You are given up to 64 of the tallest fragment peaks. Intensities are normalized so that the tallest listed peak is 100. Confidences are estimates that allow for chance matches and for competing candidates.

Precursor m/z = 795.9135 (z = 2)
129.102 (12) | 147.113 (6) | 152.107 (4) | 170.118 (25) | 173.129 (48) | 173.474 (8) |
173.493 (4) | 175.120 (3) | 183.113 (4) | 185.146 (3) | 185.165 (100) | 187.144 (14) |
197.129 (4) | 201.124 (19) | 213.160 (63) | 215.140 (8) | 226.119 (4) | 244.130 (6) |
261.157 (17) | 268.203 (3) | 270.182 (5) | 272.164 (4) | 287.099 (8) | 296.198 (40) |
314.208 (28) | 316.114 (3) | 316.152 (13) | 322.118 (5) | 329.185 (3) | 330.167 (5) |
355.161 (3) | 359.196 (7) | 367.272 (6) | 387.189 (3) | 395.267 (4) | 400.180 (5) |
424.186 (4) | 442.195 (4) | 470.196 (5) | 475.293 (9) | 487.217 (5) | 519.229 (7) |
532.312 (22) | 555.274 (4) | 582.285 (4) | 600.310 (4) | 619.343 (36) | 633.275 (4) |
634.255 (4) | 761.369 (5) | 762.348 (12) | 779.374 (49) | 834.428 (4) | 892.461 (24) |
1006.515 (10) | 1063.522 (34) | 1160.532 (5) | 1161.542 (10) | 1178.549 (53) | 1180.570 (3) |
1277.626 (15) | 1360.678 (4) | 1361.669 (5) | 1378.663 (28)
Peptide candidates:
1) VITVDGNIC(cam)SGK(hib)NK 90%
PTMs: carbamidomethylation on C9 and hydroxyisobutyrylation on K12
Formula: C66H115N19O24S
Mass error: +2.6 ppm
Intensity explained: 80%
Bonds covered: 11 of 13
Protein: NADH dehydrogenase [ubiquinone] 1 alpha subcomplex subunit 10, mitochondrial (Ndufa10, Q99LC3)
Residues: 59-72
Taxon: Mus musculus
Neutral mass: 1589.812 Da
Matched peaks: 129.102 y1-H2O, 147.113 y1, 173.129 int(TV-CO), 183.113 int(TV-H2O), 185.165 a2, 187.144 int(IT-CO), 197.129 int(IT-H2O), 201.124 int(TV), 213.160 b2, 215.140 int(IT), 244.130 y2-NH3, 261.157 y2, 272.164 int(GK(hib)), 287.099 int(DGN), 296.198 b3-H2O, 314.208 b3, 316.152 int(TVD), 329.185 int(K(hib)N), 359.196 int(SGK(hib)), 395.267 b4-H2O, 475.293 y3, 532.312 y4, 619.343 y5, 761.369 y6-H2O, 762.348 y6-NH3, 779.374 y6, 892.461 y7, 1063.522 y9, 1160.532 y10-H2O, 1178.549 y10, 1277.626 y11, 1378.663 y12

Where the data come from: The origin of the sample is Mus musculus. Peptides were generated by digestion with trypsin. Setup: Q Exactive Plus, HCD.